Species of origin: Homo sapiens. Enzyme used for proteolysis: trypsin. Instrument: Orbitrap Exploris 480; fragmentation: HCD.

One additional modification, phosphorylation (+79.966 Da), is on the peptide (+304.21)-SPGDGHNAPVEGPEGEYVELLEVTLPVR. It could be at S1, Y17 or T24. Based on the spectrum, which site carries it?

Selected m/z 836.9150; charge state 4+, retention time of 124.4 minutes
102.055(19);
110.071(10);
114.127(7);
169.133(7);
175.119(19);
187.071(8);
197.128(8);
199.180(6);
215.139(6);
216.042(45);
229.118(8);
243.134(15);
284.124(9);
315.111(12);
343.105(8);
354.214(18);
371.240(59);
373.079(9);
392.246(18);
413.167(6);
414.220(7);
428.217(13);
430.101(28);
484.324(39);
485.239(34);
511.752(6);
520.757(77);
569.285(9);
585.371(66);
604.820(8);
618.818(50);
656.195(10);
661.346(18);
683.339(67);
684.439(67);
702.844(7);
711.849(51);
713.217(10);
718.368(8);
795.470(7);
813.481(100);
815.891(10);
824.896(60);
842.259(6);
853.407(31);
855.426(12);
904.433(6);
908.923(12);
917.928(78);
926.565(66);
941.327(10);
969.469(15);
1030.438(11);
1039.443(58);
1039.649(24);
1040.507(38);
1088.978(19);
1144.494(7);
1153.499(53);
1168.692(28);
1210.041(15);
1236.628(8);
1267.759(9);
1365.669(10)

Take y5 at 585.371, y6 at 684.439 and y7 at 813.481: this evidence fits Y17 and not T24. The evidence from b8(2+) at 520.757, b11(2+) at 683.339 and b16(2+) at 917.928 fits Y17 and not S1. The location is Y17: (+304.21)-SPGDGHNAPVEGPEGEY(+79.97)VELLEVTLPVR.

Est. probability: 99%
Annotation: 102.06 = immonium E, 110.07 = immonium H, 169.13 = int. PV-CO, 175.12 = y1, 187.07 = int. EG, 197.13 = int. PV, 215.14 = int. TL, 216.04 = immonium Y(ph), 229.12 = int. VE, 243.13 = int. EL, 284.12 = int. EGP, 315.11 = int. Y(+79.97)V-CO, 343.11 = int. Y(+79.97)V, 354.21 = y3-NH3, 371.24 = y3, 373.08 = int. EY(+79.97), 392.25 = b1, 413.17 = int. EGPE, 428.22 = b6(2+), 430.10 = int. GEY(+79.97), 484.32 = y4, 485.24 = b7(2+), 511.75 = b8-H2O(2+), 520.76 = b8(2+), 569.29 = b9(2+), 585.37 = y5, 618.82 = b10(2+), 656.20 = int. PEGEY(+79.97), 661.35 = b4, 683.34 = b11(2+), 684.44 = y6, 702.84 = b12-H2O(2+), 711.85 = b12(2+), 718.37 = b5, 795.47 = y7-H2O, 813.48 = y7, 815.89 = b14-H2O(2+), 824.90 = b14(2+), 853.41 = b15(2+), 855.43 = b6, 908.92 = b16-H2O(2+), 917.93 = b16(2+), 926.57 = y8, 969.47 = b7, 1030.44 = b17-H2O(2+), 1039.44 = b17(2+), 1039.65 = y9, 1040.51 = b8, 1088.98 = b18(2+), 1144.49 = b19-H2O(2+), 1153.50 = b19(2+), 1168.69 = y10, 1210.04 = b20(2+), 1236.63 = b10, 1267.76 = y11, 1365.67 = b11